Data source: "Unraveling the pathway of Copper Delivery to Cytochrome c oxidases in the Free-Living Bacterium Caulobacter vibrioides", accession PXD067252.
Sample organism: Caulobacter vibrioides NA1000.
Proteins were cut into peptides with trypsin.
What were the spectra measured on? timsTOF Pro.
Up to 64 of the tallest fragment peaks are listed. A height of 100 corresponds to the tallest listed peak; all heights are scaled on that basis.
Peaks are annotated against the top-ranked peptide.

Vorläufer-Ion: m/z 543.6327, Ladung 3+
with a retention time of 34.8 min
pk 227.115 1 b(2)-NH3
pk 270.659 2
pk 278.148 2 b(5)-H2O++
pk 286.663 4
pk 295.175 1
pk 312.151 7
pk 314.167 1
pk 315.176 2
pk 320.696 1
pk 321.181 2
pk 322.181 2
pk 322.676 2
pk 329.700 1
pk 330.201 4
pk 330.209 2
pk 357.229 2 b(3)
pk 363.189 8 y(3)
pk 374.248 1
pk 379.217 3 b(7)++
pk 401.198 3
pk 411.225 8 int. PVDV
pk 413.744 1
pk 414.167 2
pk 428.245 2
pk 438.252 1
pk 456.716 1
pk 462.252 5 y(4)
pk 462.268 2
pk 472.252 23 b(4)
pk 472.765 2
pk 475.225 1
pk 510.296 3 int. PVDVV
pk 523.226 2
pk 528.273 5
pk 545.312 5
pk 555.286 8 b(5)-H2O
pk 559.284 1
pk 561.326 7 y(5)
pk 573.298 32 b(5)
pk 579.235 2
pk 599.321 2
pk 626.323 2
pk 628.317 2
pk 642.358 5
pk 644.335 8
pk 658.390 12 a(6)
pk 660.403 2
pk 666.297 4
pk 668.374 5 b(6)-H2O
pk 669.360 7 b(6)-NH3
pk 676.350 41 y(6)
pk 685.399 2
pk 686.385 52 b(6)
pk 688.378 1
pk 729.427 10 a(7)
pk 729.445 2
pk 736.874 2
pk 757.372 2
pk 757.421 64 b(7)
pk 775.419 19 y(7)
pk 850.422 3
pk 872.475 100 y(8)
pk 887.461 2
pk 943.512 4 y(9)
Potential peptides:
1. SRLDTLAPVDVVSEK | confident
Modifications: none | Elemental formula: C70H121N19O25 | Calculated mass: 1627.8781 Da | Bonds covered: 10 of 14 | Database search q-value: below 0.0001 | Protein: TonB-dependent outer membrane receptor (CCNA_01738, A0A0H3C848) | Location: 47-61 | Organism: Caulobacter vibrioides